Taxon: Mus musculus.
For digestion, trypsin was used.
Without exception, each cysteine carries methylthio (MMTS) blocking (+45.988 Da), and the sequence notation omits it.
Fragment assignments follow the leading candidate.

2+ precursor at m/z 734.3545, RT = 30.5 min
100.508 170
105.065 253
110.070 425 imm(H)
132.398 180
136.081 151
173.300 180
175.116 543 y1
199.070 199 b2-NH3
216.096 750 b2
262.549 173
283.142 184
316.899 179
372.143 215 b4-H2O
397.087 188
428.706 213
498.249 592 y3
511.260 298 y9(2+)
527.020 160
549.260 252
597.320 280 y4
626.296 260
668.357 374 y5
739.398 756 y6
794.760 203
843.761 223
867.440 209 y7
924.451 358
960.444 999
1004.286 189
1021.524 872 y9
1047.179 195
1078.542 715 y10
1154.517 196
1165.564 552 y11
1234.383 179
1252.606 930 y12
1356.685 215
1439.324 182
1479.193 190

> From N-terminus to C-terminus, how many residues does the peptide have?
Its length is 14 residues.

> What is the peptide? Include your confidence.
SQSSGPGQAAVWHR 99%

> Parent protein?
26S proteasome non-ATPase regulatory subunit 13 (Psmd13, Q9WVJ2), residues 11 to 24.

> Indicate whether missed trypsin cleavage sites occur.
There are none.

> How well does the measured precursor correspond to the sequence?
Calculated m/z 734.3580 implies an error of -4.8 ppm.